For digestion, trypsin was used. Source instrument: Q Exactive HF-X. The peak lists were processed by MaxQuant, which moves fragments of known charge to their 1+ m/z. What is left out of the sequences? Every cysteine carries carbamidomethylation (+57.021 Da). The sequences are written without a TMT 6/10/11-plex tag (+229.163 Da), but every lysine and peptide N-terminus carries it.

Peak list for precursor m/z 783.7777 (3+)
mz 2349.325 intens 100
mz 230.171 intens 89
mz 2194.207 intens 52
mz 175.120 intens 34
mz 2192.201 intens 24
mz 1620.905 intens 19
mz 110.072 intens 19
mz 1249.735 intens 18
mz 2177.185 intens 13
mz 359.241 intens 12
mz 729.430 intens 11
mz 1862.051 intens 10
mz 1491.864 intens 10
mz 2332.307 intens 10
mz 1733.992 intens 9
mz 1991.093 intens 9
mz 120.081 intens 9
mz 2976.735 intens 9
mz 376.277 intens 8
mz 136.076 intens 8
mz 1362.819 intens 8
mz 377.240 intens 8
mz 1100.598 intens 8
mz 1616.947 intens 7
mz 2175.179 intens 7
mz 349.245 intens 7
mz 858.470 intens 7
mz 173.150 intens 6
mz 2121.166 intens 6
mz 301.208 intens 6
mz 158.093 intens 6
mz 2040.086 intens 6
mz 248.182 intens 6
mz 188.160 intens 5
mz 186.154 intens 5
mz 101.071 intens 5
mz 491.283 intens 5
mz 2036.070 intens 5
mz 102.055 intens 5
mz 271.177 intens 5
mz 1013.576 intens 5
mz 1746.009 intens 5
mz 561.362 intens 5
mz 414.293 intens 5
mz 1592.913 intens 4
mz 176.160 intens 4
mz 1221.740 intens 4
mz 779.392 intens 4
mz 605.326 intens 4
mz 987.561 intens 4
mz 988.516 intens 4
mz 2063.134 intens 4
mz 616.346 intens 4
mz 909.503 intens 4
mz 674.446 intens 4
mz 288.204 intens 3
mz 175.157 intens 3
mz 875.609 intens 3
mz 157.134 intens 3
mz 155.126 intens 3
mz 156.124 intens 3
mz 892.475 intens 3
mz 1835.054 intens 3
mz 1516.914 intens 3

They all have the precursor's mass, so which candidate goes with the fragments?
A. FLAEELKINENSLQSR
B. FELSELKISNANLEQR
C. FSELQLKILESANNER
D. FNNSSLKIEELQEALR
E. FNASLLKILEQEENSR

Answer: D, FNNSSLKIEELQEALR.

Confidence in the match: 0.99
Peak labels: 2349.325 prec; 230.171 cleaved tag; 175.120 y(1); 1620.905 b(10); 1249.735 b(7); 359.241 y(3); 729.430 y(6); 1862.051 b(12); 1491.864 b(9); 1733.992 b(11); 1991.093 b(13); 120.081 imm(F); 1362.819 b(8); 377.240 b(1); 1100.598 y(9); 349.245 a(1); 858.470 y(7); 158.093 y(1)-NH3; 101.071 imm(Q); 491.283 b(2); 102.055 imm(E); 271.177 y(2)-NH3; 1592.913 a(10); 1221.740 a(7); 779.392 b(5); 605.326 b(3); 616.346 y(5); 288.204 y(2); 892.475 b(6)